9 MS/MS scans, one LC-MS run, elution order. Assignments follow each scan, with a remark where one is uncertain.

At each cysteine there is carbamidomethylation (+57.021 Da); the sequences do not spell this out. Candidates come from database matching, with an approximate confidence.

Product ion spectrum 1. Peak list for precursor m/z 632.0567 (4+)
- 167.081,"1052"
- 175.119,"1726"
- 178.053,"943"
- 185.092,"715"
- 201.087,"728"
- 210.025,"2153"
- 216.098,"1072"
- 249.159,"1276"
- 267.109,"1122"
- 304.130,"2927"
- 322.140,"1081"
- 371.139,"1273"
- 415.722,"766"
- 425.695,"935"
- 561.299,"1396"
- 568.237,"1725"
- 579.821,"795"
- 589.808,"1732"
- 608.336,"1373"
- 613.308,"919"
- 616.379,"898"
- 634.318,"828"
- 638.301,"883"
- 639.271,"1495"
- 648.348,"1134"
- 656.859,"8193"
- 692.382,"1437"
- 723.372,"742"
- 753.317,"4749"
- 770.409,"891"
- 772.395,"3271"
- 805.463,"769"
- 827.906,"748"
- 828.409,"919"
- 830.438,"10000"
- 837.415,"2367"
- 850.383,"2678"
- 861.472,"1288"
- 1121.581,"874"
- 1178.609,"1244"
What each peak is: 175.119 [y1 +R], 579.821 [y9++], 608.336 [y10++ +G], 656.859 [y11++ +P], 692.382 [y12++ +A], 772.395 [y13++ +C], 267.109 [b2 +HE], 568.237 [b5 +TAE], 639.271 [b6 +A], 753.317 [b7 +N], 648.348 [y11-NH3++], 827.906 [y14-H2O++], 828.409 [y14-NH3++], 201.087 [int(AE)]
Possible sequences: {"HETAEANVECAPGPLQNEVFRR at M+1": "probable"}
Modifications: only the fixed ones; Formula: C106H166N34O36S; Bond coverage: 10 of 21; Species: Salmo salar

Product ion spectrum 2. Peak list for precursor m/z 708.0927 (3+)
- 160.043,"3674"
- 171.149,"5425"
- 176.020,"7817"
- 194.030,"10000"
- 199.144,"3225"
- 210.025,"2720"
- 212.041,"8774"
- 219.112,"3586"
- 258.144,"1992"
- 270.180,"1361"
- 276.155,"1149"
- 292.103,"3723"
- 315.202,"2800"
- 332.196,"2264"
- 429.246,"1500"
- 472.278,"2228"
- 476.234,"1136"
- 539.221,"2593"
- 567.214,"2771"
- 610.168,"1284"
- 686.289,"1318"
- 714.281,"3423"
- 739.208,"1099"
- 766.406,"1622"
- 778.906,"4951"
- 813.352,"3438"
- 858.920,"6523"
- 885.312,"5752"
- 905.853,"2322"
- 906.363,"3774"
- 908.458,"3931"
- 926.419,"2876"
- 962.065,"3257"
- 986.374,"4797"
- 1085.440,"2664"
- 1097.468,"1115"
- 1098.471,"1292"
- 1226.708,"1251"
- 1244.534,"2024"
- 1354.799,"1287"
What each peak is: 315.202 [y3 +PAK], 429.246 [y4 +N], 1226.708 [y11], 1354.799 [y12 +K], 962.065 [y18++], 199.144 [b2 +VV], 270.180 [b3 +A], 171.149 [a2]
Possible sequences: {"VVAEGVLVKKETNVLLNPAK at M+1": "probable"}
Modifications: none; Formula: C96H169N25O28; Bond coverage: 6 of 19

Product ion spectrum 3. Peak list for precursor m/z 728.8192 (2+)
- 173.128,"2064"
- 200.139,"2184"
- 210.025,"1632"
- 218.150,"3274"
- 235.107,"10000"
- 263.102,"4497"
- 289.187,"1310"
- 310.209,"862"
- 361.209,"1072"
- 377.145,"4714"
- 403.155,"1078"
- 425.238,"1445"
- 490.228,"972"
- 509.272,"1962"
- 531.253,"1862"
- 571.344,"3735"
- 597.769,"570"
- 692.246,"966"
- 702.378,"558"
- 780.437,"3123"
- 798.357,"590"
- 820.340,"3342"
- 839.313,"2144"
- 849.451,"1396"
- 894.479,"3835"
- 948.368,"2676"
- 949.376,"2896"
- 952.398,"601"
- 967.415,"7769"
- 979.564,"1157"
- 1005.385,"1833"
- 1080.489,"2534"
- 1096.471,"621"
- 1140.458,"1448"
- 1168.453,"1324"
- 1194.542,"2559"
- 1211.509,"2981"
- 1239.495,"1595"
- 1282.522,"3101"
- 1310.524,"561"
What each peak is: 218.150 [y2 +AK], 289.187 [y3 +A], 509.272 [y5 +GY], 820.340 [y8 +SSD[Cation:Na]], 967.415 [y9 +F], 1080.489 [y10 +L], 1194.542 [y11 +N], 597.769 [y11++], 263.102 [b2 +DF], 377.145 [b3 +N], 490.228 [b4 +L], 948.368 [b8], 1005.385 [b9 +G], 1168.453 [b10 +Y], 1239.495 [b11 +A], 1310.524 [b12 +A], 200.139 [y2-H2O], 235.107 [a2], 1140.458 [a10], 949.376 [b8 isotope]
Possible sequences: {"DFNLFSSDGYAAK and a sodium ion in place of a proton (+21.982 Da), position not fixed by the fragments": "probable"}

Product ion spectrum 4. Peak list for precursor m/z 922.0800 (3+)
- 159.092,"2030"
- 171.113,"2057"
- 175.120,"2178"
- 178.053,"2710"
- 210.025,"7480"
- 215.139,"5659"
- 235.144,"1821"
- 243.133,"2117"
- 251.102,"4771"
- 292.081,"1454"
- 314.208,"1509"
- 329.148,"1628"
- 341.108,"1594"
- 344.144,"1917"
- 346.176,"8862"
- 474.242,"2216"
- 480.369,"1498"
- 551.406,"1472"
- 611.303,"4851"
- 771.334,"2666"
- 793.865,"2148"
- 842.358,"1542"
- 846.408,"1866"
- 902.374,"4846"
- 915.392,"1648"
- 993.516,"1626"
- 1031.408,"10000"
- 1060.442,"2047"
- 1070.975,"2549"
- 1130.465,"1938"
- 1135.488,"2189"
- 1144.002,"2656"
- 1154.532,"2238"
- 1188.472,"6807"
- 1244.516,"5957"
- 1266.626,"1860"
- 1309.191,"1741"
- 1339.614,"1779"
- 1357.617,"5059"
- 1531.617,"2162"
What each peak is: 175.120 [y1 +R], 346.176 [y3 +NG], 474.242 [y4 +Q], 611.303 [y5 +H], 771.334 [y6 +C], 902.374 [y7 +M], 1031.408 [y8 +E], 1130.465 [y9 +V], 1244.516 [y10 +N], 1357.617 [y11 +L], 915.392 [y15++], 1144.002 [y19++], 251.102 [b2 +YS], 1339.614 [y11-H2O], 842.358 [y14-NH3++], 1070.975 [y18-NH3++], 1135.488 [y19-NH3++], 215.139 [int(LE-CO)], 243.133 [int(LE)], 292.081 [int(MC)], 314.208 [int(SIL)], 329.148 [int(NDV)], 344.144 [int(DVE)]
Possible sequences: {"YSILENDVEDLDLNVEMCHQNGR at M+1": "likely", "YSILEN[Deamidated]DVEDLDLNVEMCHQNGR": "unlikely"}
A deamidated peptide is hard to tell from a heavier isotope of the unmodified one.
Species: Salmo salar

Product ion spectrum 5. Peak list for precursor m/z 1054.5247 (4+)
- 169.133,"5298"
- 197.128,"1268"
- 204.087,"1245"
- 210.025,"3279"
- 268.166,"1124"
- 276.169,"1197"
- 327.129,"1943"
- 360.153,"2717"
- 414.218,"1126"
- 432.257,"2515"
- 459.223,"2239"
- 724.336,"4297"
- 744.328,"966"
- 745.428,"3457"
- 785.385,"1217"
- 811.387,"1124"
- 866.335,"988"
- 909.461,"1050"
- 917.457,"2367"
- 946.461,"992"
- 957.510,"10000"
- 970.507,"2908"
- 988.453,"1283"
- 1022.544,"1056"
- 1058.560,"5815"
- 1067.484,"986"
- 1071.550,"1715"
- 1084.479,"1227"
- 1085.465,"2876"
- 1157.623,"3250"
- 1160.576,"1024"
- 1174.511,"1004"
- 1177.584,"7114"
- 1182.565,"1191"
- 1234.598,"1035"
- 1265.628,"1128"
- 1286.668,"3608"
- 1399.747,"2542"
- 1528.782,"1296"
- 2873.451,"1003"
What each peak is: 276.169 [y2 +TR], 432.257 [y4 +GV], 745.428 [y7 +NAK], 957.510 [y9 +PD], 1058.560 [y10 +T], 1157.623 [y11 +V], 1286.668 [y12 +E], 1399.747 [y13 +I], 1528.782 [y14 +E], 970.507 [y19++], 1071.550 [y21++ +N[Deamidated]S], 1177.584 [y23++ +PD], 785.385 [y23+++], 1234.598 [y24++ +N], 724.336 [b6], 1182.565 [b10], 327.129 [int(NPD)], 360.153 [int(PFD)], 414.218 [int(KPGM)], 459.223 [int(PFDV)]
Possible sequences: {"YFKPGMPFDVSVYITNPDN[Deamidated]SPASGVEIEVTPDNAKGVTR at M+2": "probable"}
Modifications: deamidation on N19; Formula: C188H286N46O62S; Bond coverage: 15 of 38

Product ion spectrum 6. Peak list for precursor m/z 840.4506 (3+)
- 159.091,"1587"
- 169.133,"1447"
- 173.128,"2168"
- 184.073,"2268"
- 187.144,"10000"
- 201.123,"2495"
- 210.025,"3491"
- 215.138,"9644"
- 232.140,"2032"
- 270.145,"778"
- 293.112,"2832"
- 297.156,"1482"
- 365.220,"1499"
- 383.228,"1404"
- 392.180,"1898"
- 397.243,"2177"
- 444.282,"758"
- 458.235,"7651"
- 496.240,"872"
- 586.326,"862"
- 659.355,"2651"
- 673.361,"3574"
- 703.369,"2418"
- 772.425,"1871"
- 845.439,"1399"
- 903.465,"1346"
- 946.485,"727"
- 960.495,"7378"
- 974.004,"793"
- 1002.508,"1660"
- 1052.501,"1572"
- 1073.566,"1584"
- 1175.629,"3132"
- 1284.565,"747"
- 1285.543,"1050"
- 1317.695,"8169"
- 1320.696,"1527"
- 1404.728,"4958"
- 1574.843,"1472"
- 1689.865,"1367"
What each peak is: 232.140 [y2 +GR], 458.235 [y4 +PE], 586.326 [y5 +K], 673.361 [y6 +S], 772.425 [y7 +V], 903.465 [y8 +M], 960.495 [y9 +G], 1073.566 [y10 +I], 1317.695 [y12 +PF], 659.355 [y12++], 1404.728 [y13 +S], 1574.843 [y15 +GL], 1689.865 [y16 +N[Deamidated]], 845.439 [y16++], 974.004 [y19++ +GTV], 1002.508 [y20++ +G], 215.138 [b2 +TL], 397.243 [b4-H2O], 187.144 [a2], 173.128 [int(LS-CO)], 201.123 [int(LS)]
Possible sequences: {"TLLSVGGTVN[Deamidated]GLSPFIGMVSKPEGR at M+2": "probable"}
Modifications: deamidation on N10; Formula: C111H185N29O35S; Bond coverage: 15 of 24; Species: Salmo salar

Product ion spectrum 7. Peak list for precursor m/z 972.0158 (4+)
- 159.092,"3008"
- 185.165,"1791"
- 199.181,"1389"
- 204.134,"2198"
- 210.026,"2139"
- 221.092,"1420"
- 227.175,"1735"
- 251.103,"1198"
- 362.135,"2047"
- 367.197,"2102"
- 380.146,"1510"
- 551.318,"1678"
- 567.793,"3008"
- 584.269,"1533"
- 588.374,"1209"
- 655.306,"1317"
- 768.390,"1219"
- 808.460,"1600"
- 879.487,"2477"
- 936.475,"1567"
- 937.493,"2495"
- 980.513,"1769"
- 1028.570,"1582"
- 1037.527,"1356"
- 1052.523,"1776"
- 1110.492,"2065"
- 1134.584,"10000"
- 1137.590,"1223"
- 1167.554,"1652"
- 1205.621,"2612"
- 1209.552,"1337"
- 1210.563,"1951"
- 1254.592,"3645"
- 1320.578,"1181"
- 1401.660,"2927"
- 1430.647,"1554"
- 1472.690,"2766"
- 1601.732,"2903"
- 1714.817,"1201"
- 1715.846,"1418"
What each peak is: 588.374 [y5], 808.460 [y7 +GY], 937.493 [y8 +E], 1052.523 [y9 +D], 1167.554 [y10 +D], 584.269 [y10++], 1254.592 [y11 +S], 1401.660 [y12 +F], 1472.690 [y13 +A], 1601.732 [y14 +E], 1714.817 [y15 +I], 1028.570 [b18++], 185.165 [a2], 159.092 [immonium W]
Possible sequences: {"LVKPLPADKFNTVFGEWILIEAFSDDEGYAEKLK at M+2": "probable"}
Modifications: none; Formula: C183H276N40O53; Bond coverage: 11 of 33; Species: Salmo salar

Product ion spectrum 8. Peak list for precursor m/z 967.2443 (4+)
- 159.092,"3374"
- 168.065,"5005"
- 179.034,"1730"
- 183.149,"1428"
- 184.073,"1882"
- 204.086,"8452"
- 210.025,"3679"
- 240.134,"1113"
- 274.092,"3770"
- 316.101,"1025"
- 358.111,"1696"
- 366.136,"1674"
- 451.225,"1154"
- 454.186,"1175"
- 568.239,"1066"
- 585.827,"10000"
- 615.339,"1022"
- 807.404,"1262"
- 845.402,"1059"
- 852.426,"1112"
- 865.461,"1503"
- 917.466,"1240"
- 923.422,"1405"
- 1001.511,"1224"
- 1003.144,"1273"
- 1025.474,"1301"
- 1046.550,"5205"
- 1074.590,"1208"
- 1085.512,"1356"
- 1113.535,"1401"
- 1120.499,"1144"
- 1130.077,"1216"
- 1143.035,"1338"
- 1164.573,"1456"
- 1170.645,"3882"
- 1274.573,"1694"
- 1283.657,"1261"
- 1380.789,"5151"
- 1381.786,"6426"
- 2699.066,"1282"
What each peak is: 451.225 [y3 +FER], 1170.645 [y10], 585.827 [y10++], 1380.789 [y12 +PL], 1381.786 [y12 isotope]
Possible sequences: {"IQEMGGTVEFADVGTHQLPSGETVPLPPVILAEFER at M+2": "possible"}

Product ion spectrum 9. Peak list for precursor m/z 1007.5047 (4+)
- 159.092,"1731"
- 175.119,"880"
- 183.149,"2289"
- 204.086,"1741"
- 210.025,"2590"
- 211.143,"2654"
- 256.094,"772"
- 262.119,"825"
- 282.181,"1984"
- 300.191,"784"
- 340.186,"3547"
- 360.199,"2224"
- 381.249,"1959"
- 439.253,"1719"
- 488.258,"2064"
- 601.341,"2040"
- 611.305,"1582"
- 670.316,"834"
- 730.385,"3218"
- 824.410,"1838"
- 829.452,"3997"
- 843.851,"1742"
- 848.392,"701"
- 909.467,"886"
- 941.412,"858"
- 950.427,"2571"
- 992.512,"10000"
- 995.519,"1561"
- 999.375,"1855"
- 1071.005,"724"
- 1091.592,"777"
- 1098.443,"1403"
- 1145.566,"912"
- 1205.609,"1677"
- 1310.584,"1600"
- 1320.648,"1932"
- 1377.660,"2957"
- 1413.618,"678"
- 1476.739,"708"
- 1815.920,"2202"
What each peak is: 175.119 [y1 +R], 360.199 [y3 +AN], 488.258 [y4 +Q], 601.341 [y5 +L], 730.385 [y6 +E], 829.452 [y7 +V], 992.512 [y8 +Y], 1091.592 [y9 +V], 1320.648 [y11 +DN], 1377.660 [y12 +G], 1476.739 [y13 +V], 1815.920 [y16 +PLE], 300.191 [b3 +LVS], 282.181 [b3-H2O], 381.249 [b4-H2O], 848.392 [b17-H2O++], 941.412 [b19-NH3++], 183.149 [int(IP-CO)], 211.143 [int(IP)], 340.186 [int(PLE)], 439.253 [int(PLEV)], 611.305 [int(PLEVGD)], 159.092 [immonium W]
Possible sequences: {"LVSVWDTVGSDAHDSGSNAVVIPLEVGDNVYVELQANR at M+2": "likely", "LVSVWDTVGSDAHDSGSN[Deamidated]AVVIPLEVGDNVYVELQANR at M+1": "unlikely"}
A deamidated peptide is hard to tell from a heavier isotope of the unmodified one.
Species: Salmo salar

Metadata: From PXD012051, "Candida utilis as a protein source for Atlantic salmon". The sample was obtained from Salmo salar. Sample conditions: material: blood plasma. Enzyme: trypsin. Data acquired on Q Exactive.